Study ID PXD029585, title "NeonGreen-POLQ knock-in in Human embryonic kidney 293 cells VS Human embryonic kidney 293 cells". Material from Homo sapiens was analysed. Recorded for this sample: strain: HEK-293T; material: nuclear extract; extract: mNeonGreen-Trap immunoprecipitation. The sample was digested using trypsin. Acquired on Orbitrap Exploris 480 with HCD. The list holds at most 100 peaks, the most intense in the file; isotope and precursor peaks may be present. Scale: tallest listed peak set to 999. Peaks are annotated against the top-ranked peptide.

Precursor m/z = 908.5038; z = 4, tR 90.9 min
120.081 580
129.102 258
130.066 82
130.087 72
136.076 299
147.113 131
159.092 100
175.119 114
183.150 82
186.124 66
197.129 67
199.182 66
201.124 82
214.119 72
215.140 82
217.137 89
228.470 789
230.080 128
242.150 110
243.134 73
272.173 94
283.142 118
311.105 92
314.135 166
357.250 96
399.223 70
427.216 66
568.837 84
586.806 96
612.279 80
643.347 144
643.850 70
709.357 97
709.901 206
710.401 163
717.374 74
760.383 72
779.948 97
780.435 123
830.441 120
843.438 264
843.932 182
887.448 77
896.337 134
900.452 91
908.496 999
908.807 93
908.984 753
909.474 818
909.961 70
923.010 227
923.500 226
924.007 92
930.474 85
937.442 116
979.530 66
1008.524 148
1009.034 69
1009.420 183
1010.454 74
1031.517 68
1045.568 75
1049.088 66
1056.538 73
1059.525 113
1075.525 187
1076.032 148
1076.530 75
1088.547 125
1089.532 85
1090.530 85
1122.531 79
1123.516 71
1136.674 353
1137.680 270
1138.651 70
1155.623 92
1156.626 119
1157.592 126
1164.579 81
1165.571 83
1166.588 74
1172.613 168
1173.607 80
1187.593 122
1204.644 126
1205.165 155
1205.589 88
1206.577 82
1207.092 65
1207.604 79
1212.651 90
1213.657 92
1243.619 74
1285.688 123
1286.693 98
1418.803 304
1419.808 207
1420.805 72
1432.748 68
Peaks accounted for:
y1+ +K	147.113
y3+ +PI	357.250
y10+	1136.674
y10++	568.837
y13+ +PGQ	1418.803
y13++	709.901
y17++	923.010
b2+ +EL	243.134
b8+	930.474
b9+ +E	1059.525
b10+ +L	1172.613
b10++	586.806
b11+ +L	1285.688
b11++	643.347
b12+ +F	1432.748
b20++	1155.623
y1-H2O+	129.102
y1-NH3+	130.087
a2+	215.140
internal PGQ	283.142
internal PDT	314.135
internal LPDT	427.216
immonium F	120.081
b11++ isotope	643.850
y13++ isotope	710.401
y10+ isotope	1137.680
b10+ isotope	1173.607
b11+ isotope	1286.693
y13+ isotope	1419.808
y13+ 2nd isotope	1420.805
Candidates, best first:
1. ELSLTKEEELLFLQLPDTLPGQPPTQDIKPIK | 90%
PTMs: none | Elemental formula: C166H272N38O52 | Mass error: +1.5 ppm | Intensity explained: 31% | Cleavages seen: 12 of 31 | Taxon: Homo sapiens | Observed mass: 3629.986 Da | Residues whose order the peaks leave open: E1-L2, S3-E8, L13-L15, P16-L19, G21-Q22, P23-K29, P30-I31